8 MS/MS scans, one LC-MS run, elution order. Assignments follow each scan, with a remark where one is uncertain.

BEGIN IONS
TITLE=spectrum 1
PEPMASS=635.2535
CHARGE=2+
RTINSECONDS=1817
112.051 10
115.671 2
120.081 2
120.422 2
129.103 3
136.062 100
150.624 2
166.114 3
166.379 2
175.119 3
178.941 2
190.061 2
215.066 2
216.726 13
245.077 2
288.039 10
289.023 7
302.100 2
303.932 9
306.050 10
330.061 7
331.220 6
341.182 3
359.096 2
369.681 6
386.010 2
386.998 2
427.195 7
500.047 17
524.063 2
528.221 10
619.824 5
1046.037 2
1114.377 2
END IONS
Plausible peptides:
#1 (ac)-GDSDDEYDRR - 85%
Fragment matches:
528.221  y_8++
427.195  y_6++
369.681  y_5++
331.220  y_2+
175.119  y_1+
215.066  b_2+
302.100  b_3+

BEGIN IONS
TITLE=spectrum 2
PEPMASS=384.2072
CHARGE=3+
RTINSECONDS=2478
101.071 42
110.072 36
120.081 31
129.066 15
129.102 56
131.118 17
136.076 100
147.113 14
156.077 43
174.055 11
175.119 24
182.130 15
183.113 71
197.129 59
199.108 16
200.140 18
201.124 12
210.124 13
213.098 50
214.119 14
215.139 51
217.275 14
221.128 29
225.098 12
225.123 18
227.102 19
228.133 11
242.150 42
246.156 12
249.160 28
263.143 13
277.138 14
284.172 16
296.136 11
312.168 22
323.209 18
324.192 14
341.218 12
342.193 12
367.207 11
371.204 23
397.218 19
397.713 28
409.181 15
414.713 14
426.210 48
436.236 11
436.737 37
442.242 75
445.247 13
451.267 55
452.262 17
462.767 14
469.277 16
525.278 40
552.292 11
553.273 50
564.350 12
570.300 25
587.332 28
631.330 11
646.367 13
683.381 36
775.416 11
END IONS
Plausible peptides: none found
Several fragments fit a peptide of similar m/z: QVLQLQASHK (3+, m/z 384.56): y_1+ 147.113, b_2+ 228.133, y_2+ 284.172, b_3+ 341.218, y_3+ 371.204, y_4+ 442.242, b_4+ 469.277, y_5+ 570.300, y_6+ 683.381

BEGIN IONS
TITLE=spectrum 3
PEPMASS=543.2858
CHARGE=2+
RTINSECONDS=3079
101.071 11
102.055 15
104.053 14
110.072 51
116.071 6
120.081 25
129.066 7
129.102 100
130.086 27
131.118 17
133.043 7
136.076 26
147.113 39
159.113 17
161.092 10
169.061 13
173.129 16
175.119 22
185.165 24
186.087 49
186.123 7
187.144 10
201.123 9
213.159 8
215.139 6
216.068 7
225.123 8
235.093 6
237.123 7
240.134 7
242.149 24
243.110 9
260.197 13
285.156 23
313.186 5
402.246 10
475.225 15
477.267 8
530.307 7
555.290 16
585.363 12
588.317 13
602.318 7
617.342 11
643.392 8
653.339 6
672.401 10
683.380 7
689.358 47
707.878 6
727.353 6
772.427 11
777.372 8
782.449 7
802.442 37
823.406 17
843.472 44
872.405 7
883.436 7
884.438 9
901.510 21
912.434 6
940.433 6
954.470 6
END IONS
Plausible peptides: unknown

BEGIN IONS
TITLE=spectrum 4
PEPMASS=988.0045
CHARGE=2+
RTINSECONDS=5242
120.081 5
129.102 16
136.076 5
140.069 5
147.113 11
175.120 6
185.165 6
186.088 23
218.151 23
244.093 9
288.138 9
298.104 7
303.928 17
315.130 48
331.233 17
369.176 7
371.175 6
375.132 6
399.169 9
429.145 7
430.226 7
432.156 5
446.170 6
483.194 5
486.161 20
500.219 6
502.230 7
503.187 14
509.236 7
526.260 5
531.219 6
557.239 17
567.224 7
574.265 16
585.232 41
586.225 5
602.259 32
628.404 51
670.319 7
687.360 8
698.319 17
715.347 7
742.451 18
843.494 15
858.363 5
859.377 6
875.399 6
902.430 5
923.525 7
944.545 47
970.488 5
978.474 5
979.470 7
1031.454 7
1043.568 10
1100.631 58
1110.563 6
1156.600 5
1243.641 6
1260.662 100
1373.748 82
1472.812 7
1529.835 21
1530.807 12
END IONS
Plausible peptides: none found

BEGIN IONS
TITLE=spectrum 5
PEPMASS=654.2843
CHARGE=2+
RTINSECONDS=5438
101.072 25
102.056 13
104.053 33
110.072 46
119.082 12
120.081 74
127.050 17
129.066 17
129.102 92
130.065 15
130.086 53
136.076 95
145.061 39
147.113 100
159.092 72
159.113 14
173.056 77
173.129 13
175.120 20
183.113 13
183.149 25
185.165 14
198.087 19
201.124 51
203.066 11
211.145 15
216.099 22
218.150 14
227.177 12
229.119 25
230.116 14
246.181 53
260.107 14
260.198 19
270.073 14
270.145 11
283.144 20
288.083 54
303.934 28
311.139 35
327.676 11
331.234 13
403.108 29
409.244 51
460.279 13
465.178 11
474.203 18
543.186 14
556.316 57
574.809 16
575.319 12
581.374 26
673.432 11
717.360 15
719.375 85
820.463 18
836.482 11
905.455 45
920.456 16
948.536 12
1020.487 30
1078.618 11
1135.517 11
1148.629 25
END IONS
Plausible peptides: none found

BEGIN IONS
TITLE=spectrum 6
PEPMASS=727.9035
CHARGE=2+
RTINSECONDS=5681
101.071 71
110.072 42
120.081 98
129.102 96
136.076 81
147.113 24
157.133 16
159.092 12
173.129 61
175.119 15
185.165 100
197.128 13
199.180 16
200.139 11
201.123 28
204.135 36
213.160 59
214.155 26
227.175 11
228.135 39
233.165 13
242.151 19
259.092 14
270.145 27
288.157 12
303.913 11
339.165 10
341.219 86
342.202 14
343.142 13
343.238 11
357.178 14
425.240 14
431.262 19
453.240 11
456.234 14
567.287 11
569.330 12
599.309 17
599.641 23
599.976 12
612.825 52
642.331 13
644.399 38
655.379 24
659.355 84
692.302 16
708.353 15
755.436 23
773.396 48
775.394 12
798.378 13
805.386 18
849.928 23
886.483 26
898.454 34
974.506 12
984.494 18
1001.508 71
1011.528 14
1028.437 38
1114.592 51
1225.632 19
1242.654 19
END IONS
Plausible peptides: unknown

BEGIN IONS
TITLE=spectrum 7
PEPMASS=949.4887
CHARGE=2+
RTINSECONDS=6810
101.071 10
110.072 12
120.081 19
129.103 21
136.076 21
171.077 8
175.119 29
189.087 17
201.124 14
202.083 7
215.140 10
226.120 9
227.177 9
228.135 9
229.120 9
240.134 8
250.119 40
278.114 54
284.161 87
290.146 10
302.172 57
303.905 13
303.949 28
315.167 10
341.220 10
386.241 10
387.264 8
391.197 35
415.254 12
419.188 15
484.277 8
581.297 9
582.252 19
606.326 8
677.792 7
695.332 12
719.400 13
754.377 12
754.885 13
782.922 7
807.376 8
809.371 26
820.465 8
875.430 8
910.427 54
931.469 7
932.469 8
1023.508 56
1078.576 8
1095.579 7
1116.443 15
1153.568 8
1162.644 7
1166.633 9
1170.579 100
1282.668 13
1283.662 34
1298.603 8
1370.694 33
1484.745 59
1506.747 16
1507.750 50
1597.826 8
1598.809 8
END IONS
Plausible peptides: not identified

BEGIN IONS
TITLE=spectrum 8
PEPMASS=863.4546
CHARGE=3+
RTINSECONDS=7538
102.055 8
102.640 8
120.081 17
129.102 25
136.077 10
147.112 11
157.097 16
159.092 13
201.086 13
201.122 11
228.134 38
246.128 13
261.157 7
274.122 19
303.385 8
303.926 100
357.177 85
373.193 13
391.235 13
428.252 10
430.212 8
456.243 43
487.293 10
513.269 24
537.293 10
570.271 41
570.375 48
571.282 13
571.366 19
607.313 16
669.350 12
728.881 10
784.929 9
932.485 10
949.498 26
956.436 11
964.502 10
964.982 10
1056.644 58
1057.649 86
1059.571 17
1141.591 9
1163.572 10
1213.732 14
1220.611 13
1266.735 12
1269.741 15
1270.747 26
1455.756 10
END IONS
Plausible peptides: unknown

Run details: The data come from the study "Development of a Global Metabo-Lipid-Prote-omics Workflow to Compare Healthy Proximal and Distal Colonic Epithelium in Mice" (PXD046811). The origin of the sample is Mus musculus. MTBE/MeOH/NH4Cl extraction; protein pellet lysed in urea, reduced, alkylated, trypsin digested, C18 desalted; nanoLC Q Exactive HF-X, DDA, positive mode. Digest: trypsin. The peptide ions were fragmented by HCD; the mass spectrometer was Q Exactive HF-X.